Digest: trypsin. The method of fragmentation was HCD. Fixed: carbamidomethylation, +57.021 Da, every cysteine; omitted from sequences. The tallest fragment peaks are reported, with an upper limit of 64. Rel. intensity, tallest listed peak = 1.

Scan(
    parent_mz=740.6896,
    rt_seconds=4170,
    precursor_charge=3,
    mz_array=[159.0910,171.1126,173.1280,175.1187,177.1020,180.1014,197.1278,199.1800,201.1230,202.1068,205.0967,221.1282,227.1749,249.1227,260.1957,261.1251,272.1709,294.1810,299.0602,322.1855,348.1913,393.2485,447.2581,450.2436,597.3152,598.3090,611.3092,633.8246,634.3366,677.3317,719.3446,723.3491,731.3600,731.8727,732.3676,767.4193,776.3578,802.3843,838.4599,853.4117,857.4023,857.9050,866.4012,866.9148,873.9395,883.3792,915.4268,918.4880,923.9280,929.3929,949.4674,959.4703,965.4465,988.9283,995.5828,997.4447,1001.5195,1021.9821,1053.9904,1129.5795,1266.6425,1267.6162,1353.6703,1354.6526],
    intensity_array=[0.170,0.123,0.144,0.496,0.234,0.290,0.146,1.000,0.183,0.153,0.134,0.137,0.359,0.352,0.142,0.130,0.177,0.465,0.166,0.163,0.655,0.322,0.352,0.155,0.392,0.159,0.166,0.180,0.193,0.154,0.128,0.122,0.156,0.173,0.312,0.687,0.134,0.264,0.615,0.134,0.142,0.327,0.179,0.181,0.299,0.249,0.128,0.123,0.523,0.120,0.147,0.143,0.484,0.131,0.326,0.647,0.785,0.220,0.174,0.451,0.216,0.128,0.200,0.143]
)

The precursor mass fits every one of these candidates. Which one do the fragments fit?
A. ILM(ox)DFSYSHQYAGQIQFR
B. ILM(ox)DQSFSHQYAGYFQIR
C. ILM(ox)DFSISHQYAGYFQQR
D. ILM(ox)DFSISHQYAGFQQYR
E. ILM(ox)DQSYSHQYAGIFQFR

E fits best.

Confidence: 0.99
Marked peaks: 199.1800 -> a2 | 1001.5195 -> y8 | 767.4193 -> y6 | 997.4447 -> y16 2+ | 838.4599 -> y7 | 923.9280 -> y15 2+ | 175.1187 -> y1 | 965.4465 -> y16-CH4SO 2+ | 1129.5795 -> y9 | 597.3152 -> y4 | 227.1749 -> b2 | 857.9050 -> y14-NH3 2+ | 802.3843 -> y13 2+ | 1021.9821 -> y17-CH4SO 2+ | 1266.6425 -> y10 | 1353.6703 -> y11 | 633.8246 -> y10 2+ | 1053.9904 -> y17 2+ | 322.1855 -> y2 | 450.2436 -> y3 | 677.3317 -> y11 2+ | 857.4023 -> y14-H2O 2+ | 988.9283 -> y16-NH3 2+ | 261.1251 -> internal-LM(ox) | 171.1126 -> internal-GI